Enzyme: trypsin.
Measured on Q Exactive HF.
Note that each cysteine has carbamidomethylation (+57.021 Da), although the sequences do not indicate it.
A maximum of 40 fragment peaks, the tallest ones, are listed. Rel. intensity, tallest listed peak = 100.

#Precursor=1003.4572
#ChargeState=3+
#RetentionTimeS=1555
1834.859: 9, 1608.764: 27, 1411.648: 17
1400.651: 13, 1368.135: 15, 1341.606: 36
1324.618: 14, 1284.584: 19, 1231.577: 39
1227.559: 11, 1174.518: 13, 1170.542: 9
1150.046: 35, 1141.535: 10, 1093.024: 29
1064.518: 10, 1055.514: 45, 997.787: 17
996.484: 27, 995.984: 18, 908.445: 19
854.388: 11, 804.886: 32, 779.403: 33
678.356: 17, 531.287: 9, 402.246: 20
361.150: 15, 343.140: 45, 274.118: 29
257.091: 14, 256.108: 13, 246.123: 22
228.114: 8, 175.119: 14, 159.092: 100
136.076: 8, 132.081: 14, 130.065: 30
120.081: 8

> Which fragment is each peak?
immonium W	159.092
y_8	1055.514
b_3-H2O	343.140
y_22++	1231.577
y_12	1341.606
y_21++	1150.046
y_6	779.403
y_15++	804.886
b_2	274.118
y_20++	1093.024
y_15	1608.764
y_18++ isotope	996.484
a_2	246.123
y_3	402.246
y_7	908.445
y_11	1284.584
y_18++	995.984
y_5	678.356
parent-NH3+++	997.787
y_25++	1411.648
y_24++	1368.135
b_3	361.150
y_23++	1324.618
y_1	175.119
b_2-H2O	256.108
b_9	1174.518
y_10	1227.559
b_15-NH3++	854.388
y_19++	1064.518
y_21-NH3++	1141.535
y_9	1170.542
y_17	1834.859
y_4	531.287
immonium Y	136.076
immonium F	120.081

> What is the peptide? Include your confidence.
{"WSSWYNGHRPEPGLGGGDFETFENLR": "99%"}

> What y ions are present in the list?
y1, y3, y4, y5, y6, y7, y8, y9, y10, y11, y12, y15, y17, y18, y19, y20, y21, y22, y23, y24 and y25.

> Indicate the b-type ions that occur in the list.
b2, b3 and b9.

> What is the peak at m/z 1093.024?
The peak at m/z 1093.024 belongs to y_20++, i.e. the last 20 residues (GHRPEPGLGGGDFETFENLR), charge 2+.

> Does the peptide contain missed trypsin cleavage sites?
Count: 0.